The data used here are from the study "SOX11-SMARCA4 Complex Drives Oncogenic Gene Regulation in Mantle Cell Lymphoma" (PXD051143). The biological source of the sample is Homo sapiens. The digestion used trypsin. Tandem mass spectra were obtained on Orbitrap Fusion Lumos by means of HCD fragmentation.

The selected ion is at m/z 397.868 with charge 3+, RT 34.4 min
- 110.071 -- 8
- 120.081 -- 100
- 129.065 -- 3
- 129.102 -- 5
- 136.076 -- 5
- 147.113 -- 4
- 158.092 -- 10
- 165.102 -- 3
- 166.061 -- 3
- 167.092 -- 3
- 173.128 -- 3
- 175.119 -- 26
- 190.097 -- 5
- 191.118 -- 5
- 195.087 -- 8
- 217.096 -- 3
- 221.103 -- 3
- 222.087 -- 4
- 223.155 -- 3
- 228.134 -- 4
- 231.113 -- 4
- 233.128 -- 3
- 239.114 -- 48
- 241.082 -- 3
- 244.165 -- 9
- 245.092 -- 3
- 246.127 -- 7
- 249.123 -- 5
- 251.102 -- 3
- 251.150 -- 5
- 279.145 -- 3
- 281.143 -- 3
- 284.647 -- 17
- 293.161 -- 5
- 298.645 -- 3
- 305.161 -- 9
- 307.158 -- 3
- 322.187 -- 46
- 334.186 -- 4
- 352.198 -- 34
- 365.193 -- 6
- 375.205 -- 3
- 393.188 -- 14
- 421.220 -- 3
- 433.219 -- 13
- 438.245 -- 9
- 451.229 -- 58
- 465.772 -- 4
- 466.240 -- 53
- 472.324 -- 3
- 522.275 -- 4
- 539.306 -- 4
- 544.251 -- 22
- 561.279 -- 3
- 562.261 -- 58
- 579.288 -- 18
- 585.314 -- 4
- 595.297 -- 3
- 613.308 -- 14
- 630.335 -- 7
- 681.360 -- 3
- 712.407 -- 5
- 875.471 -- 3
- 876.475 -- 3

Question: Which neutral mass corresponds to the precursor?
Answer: By the relation M = (m/z − 1.00728) × 3, M is 1190.582 Da.

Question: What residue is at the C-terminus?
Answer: That is arginine (R).

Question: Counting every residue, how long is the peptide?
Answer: It contains 9 residues.

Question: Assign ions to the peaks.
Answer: 175.119 y1, 322.187 y2, 451.229 y3, 579.288 y4, 239.114 b2, 352.198 b3, 466.240 b4, 613.308 b5, 307.158 b5++, 158.092 y1-NH3, 305.161 y2-NH3, 433.219 y3-H2O, 561.279 y4-H2O, 562.261 y4-NH3, 281.143 y4-H2O++, 221.103 b2-H2O, 334.186 b3-H2O, 595.297 b5-H2O, 298.645 b5-NH3++, 438.245 a4, 585.314 a5, 223.155 int. HL-CO, 228.134 int. LN, 251.150 int. HL, 365.193 int. HLN, 375.205 int. LNF, 110.071 immonium H, 120.081 immonium F

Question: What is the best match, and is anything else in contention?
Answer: THLNFQEFR, near certain, 99%

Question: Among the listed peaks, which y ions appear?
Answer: y1, y2, y3 and y4.

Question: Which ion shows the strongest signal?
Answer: That's immonium F at m/z 120.081, in other words the immonium ion of phenylalanine.

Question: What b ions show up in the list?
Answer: b2, b3, b4 and b5.

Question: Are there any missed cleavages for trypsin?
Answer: No, none.